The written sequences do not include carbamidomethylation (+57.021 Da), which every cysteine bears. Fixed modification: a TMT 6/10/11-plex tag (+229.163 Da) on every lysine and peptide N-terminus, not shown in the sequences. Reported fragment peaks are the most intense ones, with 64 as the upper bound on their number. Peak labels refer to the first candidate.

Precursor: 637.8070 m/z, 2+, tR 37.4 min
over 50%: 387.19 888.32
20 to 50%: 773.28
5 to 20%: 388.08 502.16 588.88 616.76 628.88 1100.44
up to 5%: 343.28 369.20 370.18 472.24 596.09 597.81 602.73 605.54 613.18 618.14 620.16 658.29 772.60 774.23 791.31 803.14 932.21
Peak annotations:
| m/z | ion |
|---|---|
| 387.19 | y3 |
| 388.08 | y3 M+1 |
| 472.24 | b2 |
| 502.16 | y4 |
| 628.88 | parent-H2O 2+ |
| 658.29 | b4 |
| 773.28 | b5 |
| 774.23 | b5 M+1 |
| 803.14 | y7 |
| 888.32 | b6 |
| 1100.44 | b8 |
Match: LEGEDDPDR
Reliability: 99%
Modified residues: only the fixed ones; Elemental formula: C49[13C]4H84N13[15N]O22; Monoisotopic mass: 1273.5989 Da; Mass error: +0.4 ppm; Explained intensity: 82%; Bond coverage: 5 of 8; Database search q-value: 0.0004; Order not fixed by the main ion series: L1-E2, G3-E4, P7-D8

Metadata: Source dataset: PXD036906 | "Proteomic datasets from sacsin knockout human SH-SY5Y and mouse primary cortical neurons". Sample source (organism): Mus musculus. Proteolysis: trypsin. Fragmentation type: CID. The fragment scans are low resolution (about ±0.5 m/z).